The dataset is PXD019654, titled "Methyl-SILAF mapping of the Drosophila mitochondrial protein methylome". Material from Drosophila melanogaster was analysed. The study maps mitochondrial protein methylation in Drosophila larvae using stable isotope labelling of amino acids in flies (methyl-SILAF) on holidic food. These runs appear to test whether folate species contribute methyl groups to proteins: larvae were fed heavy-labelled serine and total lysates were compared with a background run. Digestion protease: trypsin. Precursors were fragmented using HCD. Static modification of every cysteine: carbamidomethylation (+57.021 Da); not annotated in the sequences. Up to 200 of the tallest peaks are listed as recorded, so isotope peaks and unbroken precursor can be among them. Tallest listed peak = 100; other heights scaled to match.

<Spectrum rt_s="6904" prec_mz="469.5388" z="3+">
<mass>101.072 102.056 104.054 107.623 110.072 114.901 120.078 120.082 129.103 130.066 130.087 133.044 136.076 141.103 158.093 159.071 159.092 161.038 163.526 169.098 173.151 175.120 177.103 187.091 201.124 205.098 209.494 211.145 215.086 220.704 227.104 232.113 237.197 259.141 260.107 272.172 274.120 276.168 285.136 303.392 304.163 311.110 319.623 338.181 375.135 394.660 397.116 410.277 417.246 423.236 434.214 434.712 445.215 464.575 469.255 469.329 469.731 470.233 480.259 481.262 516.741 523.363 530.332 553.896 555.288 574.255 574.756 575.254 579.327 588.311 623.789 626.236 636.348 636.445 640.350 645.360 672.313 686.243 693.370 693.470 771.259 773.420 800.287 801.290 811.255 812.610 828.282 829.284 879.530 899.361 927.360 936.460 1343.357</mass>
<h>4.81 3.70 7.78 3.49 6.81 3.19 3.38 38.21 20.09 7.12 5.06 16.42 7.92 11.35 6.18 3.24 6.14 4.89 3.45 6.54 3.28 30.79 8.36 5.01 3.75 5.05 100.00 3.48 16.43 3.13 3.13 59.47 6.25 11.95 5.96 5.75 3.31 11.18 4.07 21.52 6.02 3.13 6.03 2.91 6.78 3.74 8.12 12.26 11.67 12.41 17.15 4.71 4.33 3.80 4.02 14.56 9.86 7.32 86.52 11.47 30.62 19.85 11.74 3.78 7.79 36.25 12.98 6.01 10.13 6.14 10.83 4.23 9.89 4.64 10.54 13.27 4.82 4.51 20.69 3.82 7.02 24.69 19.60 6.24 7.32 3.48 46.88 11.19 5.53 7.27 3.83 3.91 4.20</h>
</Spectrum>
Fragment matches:
y4: 480.259
a2: 232.113
b7: 828.282
F immonium: 120.082
y10^2+: 574.255
y1: 175.120
y7: 693.370
a7: 800.287
a1: 133.044
y10^2+ isotope: 574.756
y3: 423.236
y2-NH3: 259.141
y4 isotope: 481.262
b7 isotope: 829.284
y2: 276.168
y11^2+: 623.789
y5: 579.327
y6: 636.348
internal GF-CO: 177.103
b3: 397.116
M immonium: 104.054
b6: 771.259
a7 isotope: 801.290
y1-NH3: 158.093
W immonium: 159.092
y10^2+ 2nd isotope: 575.254
b2: 260.107
internal GF: 205.098
y7-H2O^2+: 338.181
Candidate: CVDWMGGVGFTR plus a sodium ion in place of a proton (+21.982 Da), site not determined
Match confidence: strong, 90%
Alternatives: nothing close
Observed mass: 1405.595 Da